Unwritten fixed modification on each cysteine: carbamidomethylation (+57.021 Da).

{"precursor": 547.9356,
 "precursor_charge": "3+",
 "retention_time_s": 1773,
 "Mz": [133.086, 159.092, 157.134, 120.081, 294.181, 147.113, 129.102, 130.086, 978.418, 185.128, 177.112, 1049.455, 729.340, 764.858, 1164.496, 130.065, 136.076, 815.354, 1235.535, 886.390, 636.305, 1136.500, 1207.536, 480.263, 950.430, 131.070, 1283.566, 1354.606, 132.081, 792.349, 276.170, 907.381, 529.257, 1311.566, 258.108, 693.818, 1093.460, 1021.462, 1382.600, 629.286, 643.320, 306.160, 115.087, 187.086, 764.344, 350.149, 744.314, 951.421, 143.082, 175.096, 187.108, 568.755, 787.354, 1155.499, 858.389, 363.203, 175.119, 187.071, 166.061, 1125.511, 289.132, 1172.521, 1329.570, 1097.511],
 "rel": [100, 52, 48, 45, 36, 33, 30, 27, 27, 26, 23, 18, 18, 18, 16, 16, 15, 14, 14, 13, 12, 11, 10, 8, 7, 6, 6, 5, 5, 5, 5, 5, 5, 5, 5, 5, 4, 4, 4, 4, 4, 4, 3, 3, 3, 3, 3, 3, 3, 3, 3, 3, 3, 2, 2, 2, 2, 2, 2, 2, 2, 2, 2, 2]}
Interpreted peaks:
ion	m/z
AA-CO internal	115.09
immonium F	120.08
y1-H2O	129.10
y1-NH3	130.09
immonium Y	136.08
AA internal	143.08
y1	147.11
a2	157.13
immonium W	159.09
b2	185.13
AD internal	187.07
AAD internal	258.11
y2-H2O	276.17
y2	294.18
YW internal	350.15
y3	480.26
y7++	529.26
y9++	636.31
y4	643.32
y10++	693.82
y11++	729.34
y12++	764.86
y8-NH3	1155.50
y8	1172.52
Leading candidate: LAADVDREEYWFK, 99%
Mods: none
Molecular formula: C76H108N18O23
Mass error: +0.9 ppm
Explained intensity: 53%
Observed mass: 1640.785 Da
Residues whose order the peaks leave open: R7-E9

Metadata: Species of origin: Toxoplasma gondii RH. Conditions of this sample: strain: RH TIR1; material: tachyzoites grown in human foreskin fibroblasts; genotype: parental (RHTIR1); treatment: no auxin (IAA); time: 48 h post-infection; extract: anti-HA immunoprecipitate. The digesting enzyme was trypsin. The fragmentation method was HCD, and the measurements were made on Q Exactive HF.